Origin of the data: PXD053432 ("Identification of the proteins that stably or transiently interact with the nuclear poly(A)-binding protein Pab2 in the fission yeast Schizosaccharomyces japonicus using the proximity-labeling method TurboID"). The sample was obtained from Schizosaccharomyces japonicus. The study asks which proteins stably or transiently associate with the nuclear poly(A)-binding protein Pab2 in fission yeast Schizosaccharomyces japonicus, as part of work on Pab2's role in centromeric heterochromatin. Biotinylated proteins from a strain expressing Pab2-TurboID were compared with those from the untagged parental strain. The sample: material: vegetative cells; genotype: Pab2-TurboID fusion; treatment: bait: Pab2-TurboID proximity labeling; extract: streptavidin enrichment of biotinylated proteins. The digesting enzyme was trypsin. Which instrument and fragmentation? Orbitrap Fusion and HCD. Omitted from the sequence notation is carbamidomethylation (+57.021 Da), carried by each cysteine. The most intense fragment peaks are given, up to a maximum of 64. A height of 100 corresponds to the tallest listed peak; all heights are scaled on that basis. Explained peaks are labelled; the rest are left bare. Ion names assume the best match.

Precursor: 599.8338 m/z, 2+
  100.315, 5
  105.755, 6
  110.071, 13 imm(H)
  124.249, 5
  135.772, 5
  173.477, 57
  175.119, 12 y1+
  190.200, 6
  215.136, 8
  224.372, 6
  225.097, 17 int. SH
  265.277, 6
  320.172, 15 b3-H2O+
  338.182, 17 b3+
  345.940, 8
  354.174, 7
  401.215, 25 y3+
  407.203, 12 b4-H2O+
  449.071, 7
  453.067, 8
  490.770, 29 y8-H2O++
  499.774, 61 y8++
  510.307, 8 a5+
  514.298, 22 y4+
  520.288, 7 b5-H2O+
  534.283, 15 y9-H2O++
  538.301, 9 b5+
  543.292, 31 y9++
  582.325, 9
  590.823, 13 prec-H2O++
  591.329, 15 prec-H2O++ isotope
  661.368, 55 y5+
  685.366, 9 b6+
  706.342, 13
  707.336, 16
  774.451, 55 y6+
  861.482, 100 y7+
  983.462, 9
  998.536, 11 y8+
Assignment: ISHSLFIPER (0.99)
Modifications: none | Molecular formula: C55H87N15O15 | Calculated monoisotopic mass: 1197.6506 Da | Intensity explained: 75% | Protein match: Ribosome biogenesis protein (rei1, B6K4Y2) | Species: Schizosaccharomyces japonicus | Observed mass: 1197.653 Da